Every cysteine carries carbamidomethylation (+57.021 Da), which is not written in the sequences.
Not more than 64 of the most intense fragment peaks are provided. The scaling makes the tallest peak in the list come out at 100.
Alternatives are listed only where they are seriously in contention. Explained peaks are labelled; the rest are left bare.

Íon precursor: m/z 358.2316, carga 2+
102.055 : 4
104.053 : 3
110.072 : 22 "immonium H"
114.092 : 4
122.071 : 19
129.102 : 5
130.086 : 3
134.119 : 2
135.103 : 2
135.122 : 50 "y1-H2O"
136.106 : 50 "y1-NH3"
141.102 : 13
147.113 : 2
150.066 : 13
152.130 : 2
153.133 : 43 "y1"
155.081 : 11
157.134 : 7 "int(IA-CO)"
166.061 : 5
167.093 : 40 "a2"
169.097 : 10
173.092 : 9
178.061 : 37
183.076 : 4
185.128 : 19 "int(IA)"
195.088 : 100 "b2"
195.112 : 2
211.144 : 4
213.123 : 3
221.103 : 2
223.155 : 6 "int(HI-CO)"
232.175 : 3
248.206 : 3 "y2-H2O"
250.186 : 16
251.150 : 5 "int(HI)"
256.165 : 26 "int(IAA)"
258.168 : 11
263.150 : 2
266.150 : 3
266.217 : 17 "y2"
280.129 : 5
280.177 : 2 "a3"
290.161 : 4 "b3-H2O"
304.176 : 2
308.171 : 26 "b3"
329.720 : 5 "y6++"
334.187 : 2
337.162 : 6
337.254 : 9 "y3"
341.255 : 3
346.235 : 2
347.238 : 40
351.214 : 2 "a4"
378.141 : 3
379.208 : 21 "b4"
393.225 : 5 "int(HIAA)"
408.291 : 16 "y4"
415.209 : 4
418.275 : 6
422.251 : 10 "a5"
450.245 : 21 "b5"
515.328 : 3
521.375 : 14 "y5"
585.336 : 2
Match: GHIAALK[Label:13C(6)], almost certain, 99%
Modified residues: a heavy SILAC label on K7
Calculated monoisotopic mass: 714.4484 Da
Explained intensity: 66%
Cleavages seen: 6 of 6
Protein: UDP-glucose 4-epimerase (Gale, Q8R059)
Observed mass: 714.449 Da

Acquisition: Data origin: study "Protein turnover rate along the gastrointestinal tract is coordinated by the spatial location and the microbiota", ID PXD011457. Sample source (organism): Mus musculus. Conditions of this sample: treatment: germ-free. Protease used: trypsin. Precursors were fragmented using HCD.